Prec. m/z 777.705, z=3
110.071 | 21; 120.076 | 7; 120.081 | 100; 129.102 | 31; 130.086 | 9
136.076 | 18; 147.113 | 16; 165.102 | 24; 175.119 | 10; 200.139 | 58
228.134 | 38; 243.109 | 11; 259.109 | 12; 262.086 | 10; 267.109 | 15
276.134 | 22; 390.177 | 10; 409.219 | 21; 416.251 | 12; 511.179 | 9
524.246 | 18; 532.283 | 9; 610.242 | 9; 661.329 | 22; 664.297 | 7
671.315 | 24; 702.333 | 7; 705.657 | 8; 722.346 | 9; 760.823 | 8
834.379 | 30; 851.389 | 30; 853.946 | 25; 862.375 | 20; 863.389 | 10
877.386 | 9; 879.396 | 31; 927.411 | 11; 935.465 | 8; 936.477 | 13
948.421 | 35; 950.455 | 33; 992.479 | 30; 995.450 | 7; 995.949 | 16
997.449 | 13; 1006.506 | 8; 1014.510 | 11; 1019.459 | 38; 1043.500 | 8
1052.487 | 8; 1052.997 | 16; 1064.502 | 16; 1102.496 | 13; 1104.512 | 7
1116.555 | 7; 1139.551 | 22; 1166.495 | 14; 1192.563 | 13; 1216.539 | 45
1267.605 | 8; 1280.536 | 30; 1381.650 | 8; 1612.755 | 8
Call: NIIHEDEVNQFLW(+31.99)ENRDK (probable)
Mods: dioxidation on W13
Chemical formula: C101H151N29O35
Matched intensity: 57%
Bonds covered: 13 of 17
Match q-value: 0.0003
Residues whose order the peaks leave open: N1-I2, E5-D6, N15-D17
Assigned peaks: 120.08 (immonium F), 200.14 (a2), 228.13 (b2), 950.46 (b8), 129.10 (y1-H2O), 879.40 (y6), 992.48 (y7), 851.39 (b7), 661.33 (y5), 276.13 (int(QF)), 1139.55 (y8), 110.07 (immonium H), 862.38 (y6-NH3), 524.25 (b9-NH3++), 147.11 (y1), 995.95 (y15++), 1064.50 (b9), 1053.00 (y16++ M+1), 267.11 (int(HE)), 1192.56 (b10), 243.11 (int(NQ)), 927.41 (y14++), 390.18 (int(NQF)), 532.28 (y4), 511.18 (int(HEDE)), 722.35 (b6), 130.09 (y1-NH3), 1381.65 (y10), 1267.61 (y9), 1052.49 (y16++), 664.30 (y15+++)

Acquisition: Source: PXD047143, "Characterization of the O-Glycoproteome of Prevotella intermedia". Organism(s): Prevotella intermedia ATCC 25611 = DSM 20706. Experimental condition: strain: ATCC 25611. Enzyme used for proteolysis: trypsin. Acquisition instrument: Orbitrap Fusion Lumos.